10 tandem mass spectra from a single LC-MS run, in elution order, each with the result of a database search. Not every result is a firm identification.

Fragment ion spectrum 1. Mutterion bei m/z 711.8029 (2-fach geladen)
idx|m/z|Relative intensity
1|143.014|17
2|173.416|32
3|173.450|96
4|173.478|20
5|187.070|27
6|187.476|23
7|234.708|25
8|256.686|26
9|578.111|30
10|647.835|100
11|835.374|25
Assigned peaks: 187.070 [b2] | 835.374 [y7]
Best hit: DAGNTEENTDTQK
ID confidence: uncertain, 60%

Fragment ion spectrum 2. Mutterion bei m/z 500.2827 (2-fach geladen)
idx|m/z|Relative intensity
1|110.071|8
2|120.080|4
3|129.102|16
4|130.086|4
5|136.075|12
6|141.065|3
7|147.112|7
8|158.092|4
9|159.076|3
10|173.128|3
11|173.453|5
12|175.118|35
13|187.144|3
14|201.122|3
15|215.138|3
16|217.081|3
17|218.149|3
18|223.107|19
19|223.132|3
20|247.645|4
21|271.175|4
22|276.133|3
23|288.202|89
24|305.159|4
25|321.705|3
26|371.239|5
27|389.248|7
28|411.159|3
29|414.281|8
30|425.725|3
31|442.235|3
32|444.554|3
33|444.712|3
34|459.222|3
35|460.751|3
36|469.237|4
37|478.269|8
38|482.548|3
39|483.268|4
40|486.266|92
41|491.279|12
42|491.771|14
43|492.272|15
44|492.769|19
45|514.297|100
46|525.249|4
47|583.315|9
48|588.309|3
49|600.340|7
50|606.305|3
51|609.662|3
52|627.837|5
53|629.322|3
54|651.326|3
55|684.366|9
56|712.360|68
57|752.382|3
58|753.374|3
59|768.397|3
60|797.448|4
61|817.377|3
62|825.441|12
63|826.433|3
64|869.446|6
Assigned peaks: 158.092 [y1-NH3] | 175.118 [y1] | 187.144 [a2] | 215.138 [b2] | 271.175 [y2-NH3] | 288.202 [y2] | 371.239 [b3] | 469.237 [b4-NH3] | 486.266 [b4] | 491.279 [precursor-H2O(2+)] | 491.771 [precursor-NH3(2+)] | 492.272 [precursor-NH3(2+) iso1] | 514.297 [y4] | 583.315 [b5] | 629.322 [y5] | 684.366 [a6] | 712.360 [b6] | 768.397 [y6-NH3] | 797.448 [a7] | 825.441 [b7] | 869.446 [y7-NH3]
Best hit: LTRDPEIR
ID confidence: secure, 99%
Molecular formula: C42H74N14O14 | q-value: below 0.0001

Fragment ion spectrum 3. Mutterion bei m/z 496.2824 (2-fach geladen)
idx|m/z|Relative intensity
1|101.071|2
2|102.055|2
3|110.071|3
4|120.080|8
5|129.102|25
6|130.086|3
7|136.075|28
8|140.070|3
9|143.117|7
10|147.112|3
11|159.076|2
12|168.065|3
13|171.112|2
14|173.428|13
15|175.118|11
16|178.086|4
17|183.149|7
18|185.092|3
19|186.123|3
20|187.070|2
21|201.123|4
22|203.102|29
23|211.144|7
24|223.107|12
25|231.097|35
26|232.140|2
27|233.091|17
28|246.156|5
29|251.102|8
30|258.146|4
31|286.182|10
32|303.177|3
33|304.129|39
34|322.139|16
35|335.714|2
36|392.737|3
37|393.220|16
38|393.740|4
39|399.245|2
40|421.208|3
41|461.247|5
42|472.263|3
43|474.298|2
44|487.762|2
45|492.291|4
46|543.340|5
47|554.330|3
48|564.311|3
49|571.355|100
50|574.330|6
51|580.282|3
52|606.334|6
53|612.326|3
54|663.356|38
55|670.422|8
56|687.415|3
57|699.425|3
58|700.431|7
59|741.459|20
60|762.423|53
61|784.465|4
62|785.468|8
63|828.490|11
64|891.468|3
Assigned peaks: 136.075 [imm(Y)] | 143.117 [int(AV-CO)] | 159.076 [int(SA)] | 171.112 [int(AV)] | 175.118 [y1] | 183.149 [int(PI-CO)] | 211.144 [int(PI)] | 223.107 [a2] | 233.091 [b2-H2O] | 251.102 [b2] | 258.146 [int(SAV)] | 286.182 [y5(2+)] | 304.129 [b3-H2O] | 322.139 [b3] | 335.714 [y6(2+)] | 421.208 [b4] | 474.298 [y4] | 487.762 [precursor-NH3(2+)] | 554.330 [y5-NH3] | 571.355 [y5] | 670.422 [y6] | 741.459 [y7] | 828.490 [y8]
Best hit: YSAVPIVSR
ID confidence: secure, 99%
Molecular formula: C45H74N12O13 | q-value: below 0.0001
Likely interfering peptide: RFPAVKPLITGQR, 3+, precursor 494.97. Ions: 303.177 [y2] | 461.247 [y4] | 472.263 [b4] | 574.330 [y5] | 687.415 [y6] | 699.425 [b6] | 784.465 [y7]

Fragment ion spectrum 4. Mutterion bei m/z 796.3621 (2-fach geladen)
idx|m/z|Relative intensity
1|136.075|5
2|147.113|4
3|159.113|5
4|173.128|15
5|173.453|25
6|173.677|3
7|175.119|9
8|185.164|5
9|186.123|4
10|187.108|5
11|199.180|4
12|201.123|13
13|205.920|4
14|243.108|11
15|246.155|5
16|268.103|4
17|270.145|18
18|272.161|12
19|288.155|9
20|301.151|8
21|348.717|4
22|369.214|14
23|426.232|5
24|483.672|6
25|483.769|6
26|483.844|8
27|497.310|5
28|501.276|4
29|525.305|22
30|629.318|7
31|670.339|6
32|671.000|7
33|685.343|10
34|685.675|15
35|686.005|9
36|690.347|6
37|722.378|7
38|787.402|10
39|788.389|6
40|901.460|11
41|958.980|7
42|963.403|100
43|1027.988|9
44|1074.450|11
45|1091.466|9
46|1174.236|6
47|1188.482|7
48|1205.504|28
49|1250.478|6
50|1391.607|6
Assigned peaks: 159.113 [int(SV-CO)] | 173.128 [a2] | 175.119 [y1] | 187.108 [int(SV)] | 201.123 [b2] | 243.108 [int(NQ)] | 246.155 [y2] | 270.145 [b3-H2O] | 288.155 [b3] | 301.151 [int(SVN)] | 369.214 [b4-H2O] | 629.318 [b6] | 963.403 [y8] | 1074.450 [y9-NH3] | 1091.466 [y9] | 1188.482 [y10-NH3] | 1205.504 [y10] | 1391.607 [y12]
Best hit: SISVNQPNC[+58.0055]C[+58.0055]AIAR
ID confidence: probable, 90%

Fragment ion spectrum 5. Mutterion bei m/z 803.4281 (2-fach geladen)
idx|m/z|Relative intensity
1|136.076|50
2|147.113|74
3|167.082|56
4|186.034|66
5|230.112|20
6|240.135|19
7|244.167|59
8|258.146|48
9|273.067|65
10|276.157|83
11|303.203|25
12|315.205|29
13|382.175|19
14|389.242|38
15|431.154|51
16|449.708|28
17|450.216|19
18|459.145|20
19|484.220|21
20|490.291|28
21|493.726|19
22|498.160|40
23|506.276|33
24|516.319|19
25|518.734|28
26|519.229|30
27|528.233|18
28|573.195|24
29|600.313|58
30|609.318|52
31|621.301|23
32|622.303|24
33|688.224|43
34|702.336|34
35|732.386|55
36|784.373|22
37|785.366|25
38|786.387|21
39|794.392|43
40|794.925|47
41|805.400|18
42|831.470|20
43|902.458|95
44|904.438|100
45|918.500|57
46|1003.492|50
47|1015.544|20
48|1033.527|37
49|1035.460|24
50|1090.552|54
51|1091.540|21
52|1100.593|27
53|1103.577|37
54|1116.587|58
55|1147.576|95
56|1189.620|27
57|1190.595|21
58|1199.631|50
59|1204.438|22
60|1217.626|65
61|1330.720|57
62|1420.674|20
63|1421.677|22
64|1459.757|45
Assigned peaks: 136.076 [imm(Y)] | 147.113 [y1] | 258.146 [y2-H2O] | 276.157 [y2] | 389.242 [y3] | 490.291 [y4] | 506.276 [b4] | 600.313 [b11-H2O(2+)] | 609.318 [b11(2+)] | 794.925 [precursor-NH3(2+)] | 1003.492 [b9] | 1100.593 [y10] | 1116.587 [b10] | 1217.626 [b11] | 1330.720 [b12] | 1459.757 [b13]
Best hit: VSYRPEGDVLTIEK
ID confidence: probable, 90%
Molecular formula: C71H116N18O24 | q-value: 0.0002

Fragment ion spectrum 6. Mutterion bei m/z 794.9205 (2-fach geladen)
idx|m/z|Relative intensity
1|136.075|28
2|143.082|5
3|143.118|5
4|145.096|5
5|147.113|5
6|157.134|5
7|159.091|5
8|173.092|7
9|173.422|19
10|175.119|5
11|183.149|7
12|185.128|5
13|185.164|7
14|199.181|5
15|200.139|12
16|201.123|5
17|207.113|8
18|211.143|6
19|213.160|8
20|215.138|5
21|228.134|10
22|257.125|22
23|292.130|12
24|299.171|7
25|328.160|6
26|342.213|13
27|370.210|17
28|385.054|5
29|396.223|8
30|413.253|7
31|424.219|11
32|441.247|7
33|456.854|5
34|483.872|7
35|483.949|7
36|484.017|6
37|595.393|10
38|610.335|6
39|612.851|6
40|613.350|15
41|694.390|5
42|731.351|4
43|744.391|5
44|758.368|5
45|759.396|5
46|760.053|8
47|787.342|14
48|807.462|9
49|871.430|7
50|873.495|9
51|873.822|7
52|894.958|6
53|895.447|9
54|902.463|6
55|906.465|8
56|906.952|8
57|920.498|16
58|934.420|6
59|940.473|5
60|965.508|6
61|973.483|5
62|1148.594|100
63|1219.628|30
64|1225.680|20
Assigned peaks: 143.082 [b2] | 175.119 [y1] | 257.125 [b3] | 299.171 [int(ANI)] | 342.213 [a4] | 370.210 [b4] | 396.223 [int(NIAP)] | 413.253 [a5] | 424.219 [b5-NH3] | 441.247 [b5] | 694.390 [y6] | 759.396 [y14(2+)] | 807.462 [y7] | 895.447 [b9] | 1148.594 [y10] | 1219.628 [y11]
Best hit: AANIAPEDIVVSSFR
ID confidence: secure, 99%
Molecular formula: C70H113N19O23 | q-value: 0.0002

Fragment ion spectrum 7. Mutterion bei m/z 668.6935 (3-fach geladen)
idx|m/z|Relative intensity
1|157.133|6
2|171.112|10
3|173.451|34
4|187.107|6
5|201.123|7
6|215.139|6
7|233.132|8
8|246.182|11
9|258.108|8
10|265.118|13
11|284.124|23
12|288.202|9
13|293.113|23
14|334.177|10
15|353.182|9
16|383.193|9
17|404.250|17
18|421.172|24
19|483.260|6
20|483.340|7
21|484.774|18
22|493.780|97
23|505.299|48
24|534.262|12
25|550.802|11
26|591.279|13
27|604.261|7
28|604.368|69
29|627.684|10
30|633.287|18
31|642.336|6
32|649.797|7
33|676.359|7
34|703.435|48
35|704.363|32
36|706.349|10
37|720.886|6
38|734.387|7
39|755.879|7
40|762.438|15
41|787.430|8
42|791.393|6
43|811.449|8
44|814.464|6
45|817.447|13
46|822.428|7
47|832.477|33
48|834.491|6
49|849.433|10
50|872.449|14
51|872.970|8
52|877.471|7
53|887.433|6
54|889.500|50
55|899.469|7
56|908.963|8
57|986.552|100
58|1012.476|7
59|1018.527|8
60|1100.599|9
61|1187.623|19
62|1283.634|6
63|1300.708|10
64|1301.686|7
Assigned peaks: 171.112 [b2] | 201.123 [int(LS)] | 246.182 [y2] | 258.108 [int(EQ)] | 265.118 [int(YE-CO)] | 284.124 [int(PGE)] | 293.113 [int(YE)] | 334.177 [b3] | 383.193 [int(PGEV)] | 404.250 [y4] | 421.172 [int(YEQ)] | 484.774 [y10-H2O(2+)] | 493.780 [y10(2+)] | 505.299 [y5] | 550.802 [y11(2+)] | 591.279 [b5] | 604.368 [y6] | 703.435 [y7] | 704.363 [b6] | 814.464 [y8-H2O] | 817.447 [b7] | 832.477 [y8] | 889.500 [y9] | 908.963 [y17-NH3(2+)] | 986.552 [y10] | 1018.527 [b9] | 1100.599 [y11] | 1187.623 [y12] | 1283.634 [b12-H2O] | 1300.708 [y13]
Best hit: GIYEQILSNPGEVVTGTVK
ID confidence: secure, 99%
Molecular formula: C89H146N22O30 | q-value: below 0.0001

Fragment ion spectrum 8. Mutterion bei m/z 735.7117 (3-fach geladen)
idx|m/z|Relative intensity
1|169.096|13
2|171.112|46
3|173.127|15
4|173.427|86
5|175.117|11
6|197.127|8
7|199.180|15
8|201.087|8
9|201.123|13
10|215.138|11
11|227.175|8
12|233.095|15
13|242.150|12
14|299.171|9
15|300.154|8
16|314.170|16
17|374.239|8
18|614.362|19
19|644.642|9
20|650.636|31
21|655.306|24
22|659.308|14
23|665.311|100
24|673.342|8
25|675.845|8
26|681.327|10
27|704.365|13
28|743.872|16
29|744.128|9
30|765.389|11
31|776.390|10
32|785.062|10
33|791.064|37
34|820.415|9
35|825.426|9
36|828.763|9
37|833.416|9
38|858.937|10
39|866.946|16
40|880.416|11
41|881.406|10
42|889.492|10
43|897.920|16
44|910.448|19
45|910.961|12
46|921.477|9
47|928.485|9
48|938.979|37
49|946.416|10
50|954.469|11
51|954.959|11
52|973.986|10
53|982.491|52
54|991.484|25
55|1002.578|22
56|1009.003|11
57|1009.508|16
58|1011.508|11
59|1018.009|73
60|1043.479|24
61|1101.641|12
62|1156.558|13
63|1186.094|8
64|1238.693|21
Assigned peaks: 171.112 [b2] | 242.150 [b3] | 299.171 [int(ALN)] | 374.239 [y3] | 866.946 [y15(2+)] | 889.492 [y8] | 910.448 [y16(2+)] | 938.979 [y17(2+)] | 973.986 [y18-NH3(2+)] | 982.491 [y18(2+)] | 1002.578 [y9] | 1009.003 [y19-H2O(2+)] | 1009.508 [y19-NH3(2+)] | 1018.009 [y19(2+)] | 1101.641 [y10] | 1238.693 [y11]
Best hit: AVASGSGC[+58.0055]YIHVIETTALNLK
ID confidence: probable, 90%

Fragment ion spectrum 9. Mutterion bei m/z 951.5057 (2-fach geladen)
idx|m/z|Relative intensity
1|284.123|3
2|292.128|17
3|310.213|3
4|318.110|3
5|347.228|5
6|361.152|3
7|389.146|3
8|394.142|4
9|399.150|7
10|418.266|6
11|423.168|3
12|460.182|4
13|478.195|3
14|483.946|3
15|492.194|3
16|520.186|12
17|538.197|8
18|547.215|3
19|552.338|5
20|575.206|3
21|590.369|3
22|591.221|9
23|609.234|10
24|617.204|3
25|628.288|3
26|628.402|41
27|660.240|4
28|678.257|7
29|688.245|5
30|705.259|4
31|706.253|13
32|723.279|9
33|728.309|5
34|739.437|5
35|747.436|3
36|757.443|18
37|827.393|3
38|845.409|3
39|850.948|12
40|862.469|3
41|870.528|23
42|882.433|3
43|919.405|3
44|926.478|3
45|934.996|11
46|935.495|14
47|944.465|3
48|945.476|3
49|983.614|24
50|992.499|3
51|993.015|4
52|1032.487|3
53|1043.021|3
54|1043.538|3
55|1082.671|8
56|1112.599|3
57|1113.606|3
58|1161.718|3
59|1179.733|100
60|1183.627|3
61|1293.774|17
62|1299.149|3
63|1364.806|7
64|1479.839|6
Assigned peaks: 292.128 [b3] | 310.213 [int(PVL)] | 318.110 [int(MDA)] | 347.228 [y3] | 394.142 [int(FMD)] | 418.266 [y4] | 423.168 [b4] | 520.186 [b5-H2O] | 538.197 [b5] | 552.338 [int(PVLLE)] | 590.369 [y11(2+)] | 591.221 [b6-H2O] | 609.234 [b6] | 628.402 [y6] | 705.259 [b7-H2O] | 706.253 [b7-NH3] | 723.279 [b7] | 739.437 [y7-H2O] | 757.443 [y7] | 870.528 [y8] | 919.405 [b9] | 983.614 [y9] | 1032.487 [b10] | 1082.671 [y10] | 1161.718 [y11-H2O] | 1179.733 [y11] | 1293.774 [y12] | 1364.806 [y13] | 1479.839 [y14]
Best hit: SGFMDANPVLLEPIASLK
ID confidence: secure, 99%
Molecular formula: C86H140N20O26S | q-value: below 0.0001

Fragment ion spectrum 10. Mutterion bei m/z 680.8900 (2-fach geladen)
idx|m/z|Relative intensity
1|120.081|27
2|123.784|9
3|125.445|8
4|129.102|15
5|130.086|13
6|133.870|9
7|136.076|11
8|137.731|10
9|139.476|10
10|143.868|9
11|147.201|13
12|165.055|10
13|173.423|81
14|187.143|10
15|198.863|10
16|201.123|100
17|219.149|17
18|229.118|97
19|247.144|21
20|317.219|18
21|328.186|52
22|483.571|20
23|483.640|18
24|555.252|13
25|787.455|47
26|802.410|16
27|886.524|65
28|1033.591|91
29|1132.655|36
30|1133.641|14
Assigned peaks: 120.081 [imm(F)] | 129.102 [y1-H2O] | 130.086 [y1-NH3] | 201.123 [a2] | 219.149 [int(VF-CO)] | 229.118 [b2] | 247.144 [int(VF)] | 317.219 [y3] | 328.186 [b3] | 787.455 [y7] | 886.524 [y8] | 1033.591 [y9] | 1132.655 [y10]
Best hit: DIVFVDEILGLK
ID confidence: probable, 90%
Molecular formula: C64H105N13O19 | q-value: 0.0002

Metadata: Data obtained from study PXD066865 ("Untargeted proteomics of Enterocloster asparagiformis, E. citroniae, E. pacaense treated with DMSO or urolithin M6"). The sample: material: cell lysate; treatment: vehicle (DMSO); time: 4 h. Digestion enzyme: trypsin. MS/MS acquired on Orbitrap Fusion.